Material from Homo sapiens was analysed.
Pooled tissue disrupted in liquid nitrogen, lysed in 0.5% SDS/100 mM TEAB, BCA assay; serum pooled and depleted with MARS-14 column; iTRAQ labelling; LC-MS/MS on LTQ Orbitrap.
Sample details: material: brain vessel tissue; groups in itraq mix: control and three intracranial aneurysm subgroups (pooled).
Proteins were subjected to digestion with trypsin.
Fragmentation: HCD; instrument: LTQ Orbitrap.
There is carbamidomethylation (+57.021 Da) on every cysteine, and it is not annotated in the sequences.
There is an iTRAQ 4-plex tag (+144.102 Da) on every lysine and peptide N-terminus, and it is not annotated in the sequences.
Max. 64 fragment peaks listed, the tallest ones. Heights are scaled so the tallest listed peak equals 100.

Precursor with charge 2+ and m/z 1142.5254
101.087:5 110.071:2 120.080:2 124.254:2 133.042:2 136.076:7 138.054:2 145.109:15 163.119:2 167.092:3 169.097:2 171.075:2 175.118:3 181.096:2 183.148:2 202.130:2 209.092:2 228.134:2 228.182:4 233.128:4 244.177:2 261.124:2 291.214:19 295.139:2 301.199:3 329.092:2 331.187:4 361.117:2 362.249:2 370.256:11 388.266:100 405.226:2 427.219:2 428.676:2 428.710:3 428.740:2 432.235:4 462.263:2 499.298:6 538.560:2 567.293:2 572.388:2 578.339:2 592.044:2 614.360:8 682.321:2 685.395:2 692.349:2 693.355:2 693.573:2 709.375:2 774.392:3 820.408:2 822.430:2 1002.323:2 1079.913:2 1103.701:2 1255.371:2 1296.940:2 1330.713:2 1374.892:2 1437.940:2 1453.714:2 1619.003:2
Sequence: WTPYQGCEALCCPEPK
ID confidence: 0.99
Molecular formula: C94[13C]6H150N24[15N]2O29S3
Theoretical neutral mass: 2283.0366 Da
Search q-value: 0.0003
Organism: Homo sapiens
Peak annotations: 133.042 is imm(C(cam)), 136.076 is imm(Y), 145.109 is tag ion, 233.128 is internal-PY-CO, 261.124 is internal-PY, 291.214 is y(1), 331.187 is b(1), 361.117 is internal-CEA, 370.256 is y(2)-H2O, 388.266 is y(2), 432.235 is b(2), 499.298 is y(3)-H2O, 614.360 is y(4), 692.349 is b(4), 774.392 is y(5), 820.408 is b(5)